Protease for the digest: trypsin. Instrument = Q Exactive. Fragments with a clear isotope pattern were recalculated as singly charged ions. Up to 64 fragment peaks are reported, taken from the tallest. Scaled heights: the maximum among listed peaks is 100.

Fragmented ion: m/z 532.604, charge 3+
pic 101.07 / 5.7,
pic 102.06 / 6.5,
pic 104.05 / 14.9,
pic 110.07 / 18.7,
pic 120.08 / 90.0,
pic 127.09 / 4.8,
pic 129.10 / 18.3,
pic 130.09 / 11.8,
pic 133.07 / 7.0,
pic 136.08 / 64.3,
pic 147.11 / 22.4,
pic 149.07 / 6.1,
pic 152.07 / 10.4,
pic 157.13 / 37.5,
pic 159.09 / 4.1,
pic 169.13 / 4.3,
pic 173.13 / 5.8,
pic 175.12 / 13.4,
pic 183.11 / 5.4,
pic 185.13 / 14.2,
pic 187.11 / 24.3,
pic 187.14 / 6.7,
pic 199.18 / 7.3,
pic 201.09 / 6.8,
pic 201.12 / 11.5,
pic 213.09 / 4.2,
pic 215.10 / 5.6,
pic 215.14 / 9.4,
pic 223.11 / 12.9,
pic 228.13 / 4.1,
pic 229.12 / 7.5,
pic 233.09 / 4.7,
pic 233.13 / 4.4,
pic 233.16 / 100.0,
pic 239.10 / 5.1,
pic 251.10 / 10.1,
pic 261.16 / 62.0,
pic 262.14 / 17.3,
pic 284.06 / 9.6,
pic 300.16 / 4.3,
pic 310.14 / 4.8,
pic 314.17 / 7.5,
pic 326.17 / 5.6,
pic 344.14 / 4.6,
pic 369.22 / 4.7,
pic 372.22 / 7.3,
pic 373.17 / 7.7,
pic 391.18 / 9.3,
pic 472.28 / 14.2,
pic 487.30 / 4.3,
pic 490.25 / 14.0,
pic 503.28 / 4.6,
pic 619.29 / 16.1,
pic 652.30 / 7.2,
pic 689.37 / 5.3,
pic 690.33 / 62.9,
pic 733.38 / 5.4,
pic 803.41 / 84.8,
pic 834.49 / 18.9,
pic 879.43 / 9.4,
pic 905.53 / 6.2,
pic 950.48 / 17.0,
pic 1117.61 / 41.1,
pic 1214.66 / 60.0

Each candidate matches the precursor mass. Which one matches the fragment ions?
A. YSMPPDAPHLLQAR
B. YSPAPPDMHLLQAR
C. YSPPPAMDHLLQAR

YSMPPDAPHLLQAR (A).

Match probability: 99%
Fragment assignments:
ion	m/z
y1	175.12
y4	487.30
y6++	369.22
y7	834.49
y8	905.53
y10	1117.61
y11	1214.66
b2	251.10
b2-H2O	233.09
a2	223.11
int. PPD	310.14
imm. Q	101.07
imm. M	104.05
imm. H	110.07
imm. Y	136.08